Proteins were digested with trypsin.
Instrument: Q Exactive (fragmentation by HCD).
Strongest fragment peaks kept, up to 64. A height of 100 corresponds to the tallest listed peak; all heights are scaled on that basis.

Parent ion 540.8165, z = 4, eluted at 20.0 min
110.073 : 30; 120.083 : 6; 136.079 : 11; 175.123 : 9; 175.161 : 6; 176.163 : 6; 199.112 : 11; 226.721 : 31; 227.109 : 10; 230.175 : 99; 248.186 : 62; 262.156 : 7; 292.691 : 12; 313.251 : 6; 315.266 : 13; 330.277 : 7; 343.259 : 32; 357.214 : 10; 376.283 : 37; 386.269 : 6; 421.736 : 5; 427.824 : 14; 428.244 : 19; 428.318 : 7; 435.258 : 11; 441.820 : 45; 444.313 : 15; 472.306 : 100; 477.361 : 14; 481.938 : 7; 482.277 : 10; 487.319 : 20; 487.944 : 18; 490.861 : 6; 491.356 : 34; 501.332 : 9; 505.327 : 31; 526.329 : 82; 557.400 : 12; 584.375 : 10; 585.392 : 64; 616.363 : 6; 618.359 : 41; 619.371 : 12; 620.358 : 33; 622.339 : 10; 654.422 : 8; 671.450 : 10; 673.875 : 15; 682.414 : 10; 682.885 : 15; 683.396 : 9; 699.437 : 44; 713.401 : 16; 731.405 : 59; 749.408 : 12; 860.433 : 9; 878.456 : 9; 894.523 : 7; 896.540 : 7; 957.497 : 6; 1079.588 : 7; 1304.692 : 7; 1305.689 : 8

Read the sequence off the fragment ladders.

With m/z 540.8165 and charge 4+, the precursor has a neutral mass of 2159.237 Da.

The y-ion series, read from the C-terminus, with a start of 19.018 (water plus a proton):
y1 376.283: +357.265 = K(+229.16)
y2 505.327: +129.044 = E
y3 620.358: +115.031 = D
y4 749.408: +129.050 = E
y5 878.456: +129.048 = E
Between the last y ion and the whole peptide (MH+): 1281.79 = a gap, not read here

We read the b series from the N-terminus, starting from a proton (1.007):
b1 343.259: +342.252 = L/I with the terminal +229.16
b2 472.306: +129.047 = E
b3 585.392: +113.086 = L/I
b4 699.437: +114.045 = N

Between the cleavages of b 699.437 and y 878.456, by the precursor mass: 583.36 = a gap, not read here

These steps get as far as (+229.16)-LELN[gap 583.36]EEDEK(+229.16), leaving the gaps open. Read L as L or I.

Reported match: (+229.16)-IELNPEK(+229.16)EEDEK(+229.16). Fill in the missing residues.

PEK(+229.16) weighs 583.353, for the gap of 583.36.
Whole peptide: calculated 2159.193 Da, measured 2159.237.

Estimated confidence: 99%
Peak assignments: {"int(PE-CO)": 199.112, "int(PE)": 227.109, "intact tag": 230.175, "a1": 315.266, "b1": 343.259, "y1": 376.283, "a2": 444.313, "b2": 472.306, "y2-H2O": 487.319, "y8+++": 487.944, "y2": 505.327, "a3": 557.400, "int(PEK(+229.16))": 584.375, "b3": 585.392, "int(EK(+229.16)E)": 616.363, "y6++": 618.359, "y3": 620.358, "a4": 671.450, "y7-H2O++": 673.875, "b4-NH3": 682.414, "y7++": 682.885, "y7++ M+1": 683.396, "b4": 699.437, "y8++": 731.405, "y4": 749.408, "y5-H2O": 860.433, "y5": 878.456, "int(PEK(+229.16)EED)": 957.497}